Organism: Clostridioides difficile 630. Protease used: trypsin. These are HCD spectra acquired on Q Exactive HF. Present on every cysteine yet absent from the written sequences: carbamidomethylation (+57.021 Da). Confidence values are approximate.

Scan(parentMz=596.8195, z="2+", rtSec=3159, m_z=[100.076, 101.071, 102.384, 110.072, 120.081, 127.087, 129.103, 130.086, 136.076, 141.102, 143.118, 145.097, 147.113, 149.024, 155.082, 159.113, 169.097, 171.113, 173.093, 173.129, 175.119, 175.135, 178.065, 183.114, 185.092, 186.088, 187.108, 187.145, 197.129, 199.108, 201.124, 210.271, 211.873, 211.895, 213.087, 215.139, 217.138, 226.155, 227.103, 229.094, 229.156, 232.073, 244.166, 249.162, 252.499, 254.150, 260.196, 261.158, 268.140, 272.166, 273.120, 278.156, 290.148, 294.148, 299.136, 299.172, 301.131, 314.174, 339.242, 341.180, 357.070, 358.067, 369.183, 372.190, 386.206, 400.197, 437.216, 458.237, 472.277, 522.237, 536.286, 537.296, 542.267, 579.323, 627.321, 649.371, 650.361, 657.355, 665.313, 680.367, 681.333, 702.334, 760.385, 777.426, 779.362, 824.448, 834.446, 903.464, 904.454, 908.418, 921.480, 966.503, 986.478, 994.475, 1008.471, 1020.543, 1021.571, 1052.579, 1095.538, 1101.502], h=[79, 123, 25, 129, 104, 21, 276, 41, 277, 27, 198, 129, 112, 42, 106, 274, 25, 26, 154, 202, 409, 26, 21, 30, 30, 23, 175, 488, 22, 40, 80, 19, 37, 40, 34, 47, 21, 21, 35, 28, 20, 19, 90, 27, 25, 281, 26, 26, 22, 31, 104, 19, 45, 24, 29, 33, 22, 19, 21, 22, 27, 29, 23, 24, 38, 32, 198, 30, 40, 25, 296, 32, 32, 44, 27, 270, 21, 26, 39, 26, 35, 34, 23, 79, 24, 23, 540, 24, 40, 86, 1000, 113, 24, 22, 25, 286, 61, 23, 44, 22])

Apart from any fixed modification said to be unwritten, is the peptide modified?
No modification to report.

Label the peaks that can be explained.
{"101.071": "Imm-Q", "120.081": "Imm-F", "145.097": "a2+", "155.082": "b2-H2O+", "159.113": "int(VS-CO)", "169.097": "int(VS-H2O)", "173.093": "b2+", "173.129": "int(TV-CO)", "175.119": "y1+", "183.114": "int(TV-H2O)", "186.088": "int(GQ)", "187.108": "int(VS)", "201.124": "int(TV)", "244.166": "a3+", "254.150": "b3-H2O+", "272.166": "b3+", "273.120": "y2-NH3+", "290.148": "y2+", "299.172": "int(GQI)", "341.180": "b4-H2O+", "372.190": "int(VSGQ)", "386.206": "int(SGQI)", "437.216": "y3+", "536.286": "y4+", "649.371": "y5+", "657.355": "b7+", "760.385": "y6-NH3+", "777.426": "y6+", "834.446": "y7+", "903.464": "y8-H2O+", "904.454": "y8-NH3+", "921.480": "y8+", "1020.543": "y9+"}

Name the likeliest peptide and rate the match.
- ATVSGQIVFDR 99%

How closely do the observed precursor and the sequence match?
The computed m/z is 596.8197; the error is therefore -0.3 ppm.

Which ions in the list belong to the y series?
y1, y2, y3, y4, y5, y6, y7, y8 and y9.